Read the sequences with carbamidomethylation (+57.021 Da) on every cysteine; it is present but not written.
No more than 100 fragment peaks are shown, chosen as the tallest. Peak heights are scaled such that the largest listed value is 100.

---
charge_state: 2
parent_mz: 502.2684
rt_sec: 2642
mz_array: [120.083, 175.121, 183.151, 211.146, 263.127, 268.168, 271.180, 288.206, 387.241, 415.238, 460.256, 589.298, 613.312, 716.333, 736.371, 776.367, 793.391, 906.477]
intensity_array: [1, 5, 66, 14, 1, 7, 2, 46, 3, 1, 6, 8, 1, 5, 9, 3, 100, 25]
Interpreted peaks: {"y1": 175.121, "y2": 288.206, "y4": 460.256, "y5": 589.298, "y6": 736.371, "y7": 793.391, "y8": 906.477, "b2": 211.146, "b3": 268.168, "b4": 415.238, "b7": 716.333, "y2-NH3": 271.180, "y7-NH3": 776.367, "a2": 183.151, "a4": 387.241, "Imm-F": 120.083}
Matches:
* PIGFEGDLR, secure
Molecular formula: C45H70N12O14; Theoretical neutral mass: 1002.5134 Da; Error: +8.8 ppm; Protein match: Actin-related protein 8 (ACTR8, Q9H981); Species: Homo sapiens; Precursor neutral mass: 1002.522 Da

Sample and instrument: The sample was sourced from Homo sapiens. Digestion protease: trypsin. Spectra were acquired by HCD fragmentation.